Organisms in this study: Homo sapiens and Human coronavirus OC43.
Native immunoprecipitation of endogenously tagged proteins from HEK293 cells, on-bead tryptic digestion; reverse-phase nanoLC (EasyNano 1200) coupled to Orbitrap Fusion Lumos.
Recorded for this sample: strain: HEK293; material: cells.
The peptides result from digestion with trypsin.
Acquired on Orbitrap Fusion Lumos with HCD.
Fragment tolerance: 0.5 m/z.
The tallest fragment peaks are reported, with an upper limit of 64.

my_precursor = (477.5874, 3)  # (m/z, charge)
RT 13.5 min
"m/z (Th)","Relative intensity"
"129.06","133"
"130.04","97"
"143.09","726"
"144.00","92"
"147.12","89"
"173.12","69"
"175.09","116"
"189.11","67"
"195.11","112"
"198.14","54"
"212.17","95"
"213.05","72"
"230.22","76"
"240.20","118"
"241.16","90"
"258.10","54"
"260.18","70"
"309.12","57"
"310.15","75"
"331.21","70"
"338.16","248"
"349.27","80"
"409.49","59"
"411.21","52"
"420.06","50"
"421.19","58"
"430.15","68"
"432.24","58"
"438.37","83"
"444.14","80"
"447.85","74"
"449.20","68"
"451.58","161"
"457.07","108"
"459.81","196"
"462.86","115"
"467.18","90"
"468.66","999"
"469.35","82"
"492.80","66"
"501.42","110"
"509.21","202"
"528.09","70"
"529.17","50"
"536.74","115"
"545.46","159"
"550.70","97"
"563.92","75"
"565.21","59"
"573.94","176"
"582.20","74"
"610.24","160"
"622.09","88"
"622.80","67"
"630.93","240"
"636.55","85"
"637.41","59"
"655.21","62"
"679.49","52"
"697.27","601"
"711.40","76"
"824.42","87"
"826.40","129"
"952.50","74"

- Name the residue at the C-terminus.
  K (lysine).

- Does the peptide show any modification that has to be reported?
  Reportable modification: yes; carbamidomethylation on the N-terminus.

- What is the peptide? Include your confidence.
  (cam)-LNGHQLENHALK - 90%

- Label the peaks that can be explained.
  {"468.66": "y4 or y8-17(2+)", "143.09": "a1", "630.93": "y11(2+)", "573.94": "y10(2+)", "545.46": "y9(2+)", "129.06": "y1-18", "240.20": "b4(2+)", "550.70": "b9(2+)", "147.12": "y1", "824.42": "y7", "711.40": "y6", "582.20": "y5", "952.50": "y8", "260.18": "y2", "331.21": "y3"}

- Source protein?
  Insulin-like growth factor 2 mRNA-binding protein 1 (IGF2BP1, Q9NZI8, Homo sapiens), residues 139 to 150.